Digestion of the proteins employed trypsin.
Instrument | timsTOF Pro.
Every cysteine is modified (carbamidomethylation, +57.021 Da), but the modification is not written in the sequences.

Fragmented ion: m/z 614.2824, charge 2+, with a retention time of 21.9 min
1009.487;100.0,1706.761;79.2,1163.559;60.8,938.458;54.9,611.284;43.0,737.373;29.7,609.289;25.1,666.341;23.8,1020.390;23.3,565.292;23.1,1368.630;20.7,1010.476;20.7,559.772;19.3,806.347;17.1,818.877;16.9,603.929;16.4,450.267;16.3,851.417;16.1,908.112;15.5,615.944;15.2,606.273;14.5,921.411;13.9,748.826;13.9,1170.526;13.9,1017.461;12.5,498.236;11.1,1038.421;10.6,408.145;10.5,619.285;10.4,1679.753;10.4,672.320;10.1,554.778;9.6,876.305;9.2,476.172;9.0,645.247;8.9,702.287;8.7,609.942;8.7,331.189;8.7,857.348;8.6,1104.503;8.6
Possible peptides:
#1 AM(ox)ASNATDGFVK (high, 99%)
Chemical formula: C51H82N14O19S
Precursor error: -8.1 ppm
Cleavages seen: 7 of 11
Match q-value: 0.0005
Order not shown by the fragments: A1-M2, G9-K12
Peaks accounted for:
1009.487;100.0 y10,1706.761;79.2 ?,1163.559;60.8 ?,938.458;54.9 y9,611.284;43.0 ?,737.373;29.7 y7,609.289;25.1 ?,666.341;23.8 y6,1020.390;23.3 ?,565.292;23.1 y5,1368.630;20.7 ?,1010.476;20.7 ?,559.772;19.3 ?,806.347;17.1 ?,818.877;16.9 ?,603.929;16.4 ?,450.267;16.3 y4,851.417;16.1 y8,908.112;15.5 ?,615.944;15.2 ?,606.273;14.5 ?,921.411;13.9 ?,748.826;13.9 ?,1170.526;13.9 ?,1017.461;12.5 b11-CH4SO,498.236;11.1 ?,1038.421;10.6 ?,408.145;10.5 ?,619.285;10.4 ?,1679.753;10.4 ?,672.320;10.1 ?,554.778;9.6 ?,876.305;9.2 ?,476.172;9.0 ?,645.247;8.9 ?,702.287;8.7 ?,609.942;8.7 ?,331.189;8.7 ?,857.348;8.6 ?,1104.503;8.6 ?